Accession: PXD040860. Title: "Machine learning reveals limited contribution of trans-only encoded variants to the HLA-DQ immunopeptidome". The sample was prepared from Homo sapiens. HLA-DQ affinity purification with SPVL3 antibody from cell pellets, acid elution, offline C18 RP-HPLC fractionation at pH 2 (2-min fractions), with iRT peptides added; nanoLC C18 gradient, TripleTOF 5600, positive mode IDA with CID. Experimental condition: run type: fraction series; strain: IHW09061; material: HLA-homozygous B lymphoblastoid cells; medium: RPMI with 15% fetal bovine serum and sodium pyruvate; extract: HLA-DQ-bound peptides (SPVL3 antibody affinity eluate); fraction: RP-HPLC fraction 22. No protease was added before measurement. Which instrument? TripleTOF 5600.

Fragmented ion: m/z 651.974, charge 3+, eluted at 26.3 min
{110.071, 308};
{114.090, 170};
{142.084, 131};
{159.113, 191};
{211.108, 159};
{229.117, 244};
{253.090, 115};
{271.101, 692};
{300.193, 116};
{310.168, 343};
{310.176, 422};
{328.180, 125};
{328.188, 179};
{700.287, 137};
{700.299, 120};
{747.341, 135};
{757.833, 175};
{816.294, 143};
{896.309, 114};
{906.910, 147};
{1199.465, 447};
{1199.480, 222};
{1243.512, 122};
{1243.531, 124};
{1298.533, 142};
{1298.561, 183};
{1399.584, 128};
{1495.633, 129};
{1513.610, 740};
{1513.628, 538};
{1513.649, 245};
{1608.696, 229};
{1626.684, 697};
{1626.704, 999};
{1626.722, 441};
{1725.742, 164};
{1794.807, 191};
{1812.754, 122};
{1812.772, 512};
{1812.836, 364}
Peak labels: immonium H = 110.07; a1 = 114.09; b1 = 142.08; b2-H2O = 211.11; b2 = 229.12; y2-H2O = 253.09; y2 = 271.10; a3 = 300.19; b3-H2O = 310.18; b3 = 328.19; y12(2+) = 700.30; y16(2+) = 906.91; y10 = 1199.47; y11 = 1298.53; y12 = 1399.58; y13-H2O = 1495.63; y13 = 1513.63; y14-H2O = 1608.70; y14 = 1626.70; y16-H2O = 1794.81; y16 = 1812.84
Candidate peptides:
* [Acetyl]-VSVINTVDTSHEDMIHD, almost certain
Calculated mass: 1952.8786 Da | Bonds covered: 8 of 16 | From protein: Protein SEC13 homolog (SEC13, P55735) | Protein's organism: Homo sapiens | Neutral mass: 1952.900 Da